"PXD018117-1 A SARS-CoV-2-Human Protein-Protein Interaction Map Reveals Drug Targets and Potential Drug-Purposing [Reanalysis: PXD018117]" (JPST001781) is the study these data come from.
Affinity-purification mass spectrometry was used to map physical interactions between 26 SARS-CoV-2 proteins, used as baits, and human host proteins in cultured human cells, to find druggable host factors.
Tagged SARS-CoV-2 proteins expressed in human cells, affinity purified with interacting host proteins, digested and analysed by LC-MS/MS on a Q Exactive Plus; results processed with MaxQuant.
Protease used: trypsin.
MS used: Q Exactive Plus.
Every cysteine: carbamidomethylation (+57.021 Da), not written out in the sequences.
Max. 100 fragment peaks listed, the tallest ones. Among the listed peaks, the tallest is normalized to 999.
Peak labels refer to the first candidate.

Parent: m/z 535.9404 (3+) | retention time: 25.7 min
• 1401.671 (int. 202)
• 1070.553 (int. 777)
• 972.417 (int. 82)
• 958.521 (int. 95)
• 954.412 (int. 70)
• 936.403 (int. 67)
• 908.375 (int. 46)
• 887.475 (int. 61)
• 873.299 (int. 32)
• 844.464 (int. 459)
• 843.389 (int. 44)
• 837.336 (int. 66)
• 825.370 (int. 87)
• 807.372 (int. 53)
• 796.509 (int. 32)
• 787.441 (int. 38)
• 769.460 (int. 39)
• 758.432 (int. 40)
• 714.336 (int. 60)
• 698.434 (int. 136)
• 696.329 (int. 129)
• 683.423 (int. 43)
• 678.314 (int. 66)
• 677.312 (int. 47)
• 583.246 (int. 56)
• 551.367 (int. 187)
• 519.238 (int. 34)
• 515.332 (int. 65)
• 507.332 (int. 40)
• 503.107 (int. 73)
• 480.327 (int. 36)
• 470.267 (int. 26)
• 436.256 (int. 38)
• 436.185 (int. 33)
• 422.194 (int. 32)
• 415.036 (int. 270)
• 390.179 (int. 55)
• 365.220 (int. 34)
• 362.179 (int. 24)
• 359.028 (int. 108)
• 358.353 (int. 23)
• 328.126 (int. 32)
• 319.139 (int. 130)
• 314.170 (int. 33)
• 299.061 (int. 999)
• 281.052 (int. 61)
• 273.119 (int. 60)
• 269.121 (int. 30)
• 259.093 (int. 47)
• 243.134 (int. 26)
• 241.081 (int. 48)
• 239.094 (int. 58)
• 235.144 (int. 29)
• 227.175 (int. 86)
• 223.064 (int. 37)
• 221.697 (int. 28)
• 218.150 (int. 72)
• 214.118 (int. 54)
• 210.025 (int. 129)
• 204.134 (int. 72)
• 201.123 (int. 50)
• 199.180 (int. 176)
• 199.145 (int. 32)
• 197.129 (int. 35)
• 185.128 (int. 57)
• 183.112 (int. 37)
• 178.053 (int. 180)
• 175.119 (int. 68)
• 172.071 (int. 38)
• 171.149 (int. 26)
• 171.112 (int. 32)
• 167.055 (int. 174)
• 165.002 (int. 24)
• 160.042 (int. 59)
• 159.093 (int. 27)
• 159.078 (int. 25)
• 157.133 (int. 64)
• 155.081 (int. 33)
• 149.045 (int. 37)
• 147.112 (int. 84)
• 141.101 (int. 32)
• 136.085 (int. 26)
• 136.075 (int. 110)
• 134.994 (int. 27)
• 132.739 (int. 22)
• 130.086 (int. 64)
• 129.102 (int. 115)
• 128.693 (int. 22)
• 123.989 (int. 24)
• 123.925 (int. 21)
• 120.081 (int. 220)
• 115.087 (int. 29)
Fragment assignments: 147.11 -> y1 | 204.13 -> y2 | 677.31 -> y6 | 837.34 -> y7 | 908.38 -> y8 | 480.33 -> b4 | 551.37 -> b5 | 698.43 -> b6 | 769.46 -> b7 | 129.10 -> y1-18 | 130.09 -> y1-17 | 175.12 -> b3-18^2 | 120.08 -> imm F
Candidates, best first:
- RPLLAFACDDKDGK: 0.90
Mods: only the fixed ones; Chemical formula: C69H112N20O22S; Theoretical neutral mass: 1604.7981 Da; Mass error: +0.8 ppm; Share of listed intensity explained: 15%; Observed mass: 1604.799 Da